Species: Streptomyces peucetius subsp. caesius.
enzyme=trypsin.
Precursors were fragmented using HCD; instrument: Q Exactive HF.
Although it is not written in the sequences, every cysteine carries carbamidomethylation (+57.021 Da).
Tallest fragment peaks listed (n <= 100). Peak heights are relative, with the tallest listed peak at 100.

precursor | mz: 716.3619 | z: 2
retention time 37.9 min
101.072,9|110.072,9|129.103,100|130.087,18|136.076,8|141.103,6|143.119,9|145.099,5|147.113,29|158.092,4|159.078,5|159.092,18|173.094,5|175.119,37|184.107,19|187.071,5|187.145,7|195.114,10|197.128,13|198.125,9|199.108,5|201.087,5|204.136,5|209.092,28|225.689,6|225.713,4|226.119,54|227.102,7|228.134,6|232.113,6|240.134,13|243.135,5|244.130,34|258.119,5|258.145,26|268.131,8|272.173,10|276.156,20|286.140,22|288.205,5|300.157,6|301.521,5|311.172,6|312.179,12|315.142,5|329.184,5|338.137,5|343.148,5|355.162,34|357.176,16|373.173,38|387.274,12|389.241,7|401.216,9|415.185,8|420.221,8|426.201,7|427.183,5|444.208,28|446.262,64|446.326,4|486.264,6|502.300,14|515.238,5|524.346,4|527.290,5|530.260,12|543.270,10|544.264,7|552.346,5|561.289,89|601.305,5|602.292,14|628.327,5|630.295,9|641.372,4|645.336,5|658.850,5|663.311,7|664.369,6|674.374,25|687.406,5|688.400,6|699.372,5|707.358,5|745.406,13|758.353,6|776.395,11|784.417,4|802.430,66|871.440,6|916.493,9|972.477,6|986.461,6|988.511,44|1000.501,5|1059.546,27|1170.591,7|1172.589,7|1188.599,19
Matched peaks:
147.11 → y1 +K
276.16 → y2 +E
389.24 → y3 +L
446.26 → y4 +G
561.29 → y5 +N(+0.98)
674.37 → y6 +I
745.41 → y7 +A
802.43 → y8 +G
988.51 → y9 +W
1059.55 → y10 +A
1188.60 → y11 +E
658.85 → y12²⁺ +K
244.13 → b2 +DK
373.17 → b3 +E
444.21 → b4 +A
630.30 → b5 +W
758.35 → b7 +GA
871.44 → b8 +I
986.46 → b9 +N(+0.98)
129.10 → y1-H2O
130.09 → y1-NH3
258.15 → y2-H2O
543.27 → y5-H2O
544.26 → y5-NH3
784.42 → y8-H2O
1170.59 → y11-H2O
226.12 → b2-H2O
227.10 → b2-NH3
355.16 → b3-H2O
426.20 → b4-H2O
427.18 → b4-NH3
602.29 → a5
707.36 → parent-H2O²⁺
173.09 → internal EA-CO
201.09 → internal EA
243.14 → internal LE
286.14 → internal IN(+0.98)G
300.16 → internal AIN(+0.98)
311.17 → internal KEA-H2O
329.18 → internal KEA
357.18 → internal GAIN(+0.98)
415.19 → internal N(+0.98)GLE
159.09 → Imm-W
Putative peptide: DKEAWGAIN(+0.98)GLEK
ID confidence: 99%
Modifications: deamidation on N9
Calculated monoisotopic mass: 1430.7042 Da
Matched intensity: 67%
Order taken from the database: none